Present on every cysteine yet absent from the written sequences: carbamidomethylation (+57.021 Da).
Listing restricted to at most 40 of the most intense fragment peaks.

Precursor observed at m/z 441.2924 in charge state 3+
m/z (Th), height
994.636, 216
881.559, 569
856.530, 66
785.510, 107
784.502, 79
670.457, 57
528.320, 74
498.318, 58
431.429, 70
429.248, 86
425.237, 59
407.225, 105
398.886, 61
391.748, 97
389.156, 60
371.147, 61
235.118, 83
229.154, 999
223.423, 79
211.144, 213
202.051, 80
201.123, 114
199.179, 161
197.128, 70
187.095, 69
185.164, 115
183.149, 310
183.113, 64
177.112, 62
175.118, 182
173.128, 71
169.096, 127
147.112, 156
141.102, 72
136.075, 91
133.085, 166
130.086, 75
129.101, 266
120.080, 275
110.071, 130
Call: KKPAFLVPIVPL (70%)
Ions assigned: y2 at 229.154; b8 at 881.559; Imm-F at 120.080; b2++ at 129.101; b9 at 994.636; y2-H2O at 211.144; internal-PA at 169.096; internal-PAFL at 429.248; b7 at 784.502; internal-PA-CO at 141.102; internal-VP at 197.128

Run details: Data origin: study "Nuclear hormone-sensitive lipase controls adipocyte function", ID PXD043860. The sample comes from Homo sapiens. The peptides result from digestion with trypsin. The data come from Q Exactive. Multiply charged fragments may be listed at their singly charged m/z, since the data were charge-deconvoluted.